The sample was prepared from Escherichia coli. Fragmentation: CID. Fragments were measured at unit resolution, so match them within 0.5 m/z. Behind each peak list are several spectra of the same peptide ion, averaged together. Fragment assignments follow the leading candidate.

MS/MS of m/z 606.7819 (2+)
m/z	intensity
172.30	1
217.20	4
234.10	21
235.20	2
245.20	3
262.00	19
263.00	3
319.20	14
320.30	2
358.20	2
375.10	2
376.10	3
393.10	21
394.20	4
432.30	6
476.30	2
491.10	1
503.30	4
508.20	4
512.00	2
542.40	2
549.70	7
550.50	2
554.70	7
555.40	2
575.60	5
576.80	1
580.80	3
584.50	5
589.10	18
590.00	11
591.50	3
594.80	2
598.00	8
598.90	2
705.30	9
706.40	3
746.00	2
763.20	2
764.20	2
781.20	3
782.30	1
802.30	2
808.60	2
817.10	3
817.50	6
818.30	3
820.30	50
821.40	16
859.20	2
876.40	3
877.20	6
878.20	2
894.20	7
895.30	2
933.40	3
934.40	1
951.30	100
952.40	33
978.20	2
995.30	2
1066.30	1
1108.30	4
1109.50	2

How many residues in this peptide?
Length: 11 residues.

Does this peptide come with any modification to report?
The answer is no.

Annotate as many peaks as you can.
319.20 y3, 432.30 y4, 503.30 y5, 705.30 y7, 820.30 y8, 951.30 y9, 549.70 y10++, 262.00 b2, 393.10 b3, 508.20 b4, 781.20 b7, 894.20 b8, 995.30 b9, 802.30 y8-H2O, 933.40 y9-H2O, 245.20 b2-NH3, 376.10 b3-NH3, 764.20 b7-NH3, 876.40 b8-H2O, 877.20 b8-NH3, 234.10 a2, 598.00 precursor-H2O++, 394.20 b3 isotope, 706.40 y7 isotope, 782.30 b7 isotope, 821.40 y8 isotope, 878.20 b8-NH3 isotope, 895.30 b8 isotope, 952.40 y9 isotope

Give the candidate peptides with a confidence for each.
NFMDDSAITAK
Match confidence: confident

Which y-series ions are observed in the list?
y3, y4, y5, y7, y8, y9 and y10.

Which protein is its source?
Osmotically-inducible protein Y (osmY, P0AFH8), residues 52 to 62.

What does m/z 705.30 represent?
At m/z 705.30 the ion is y7, which denotes the last 7 residues (DSAITAK), charge 1+.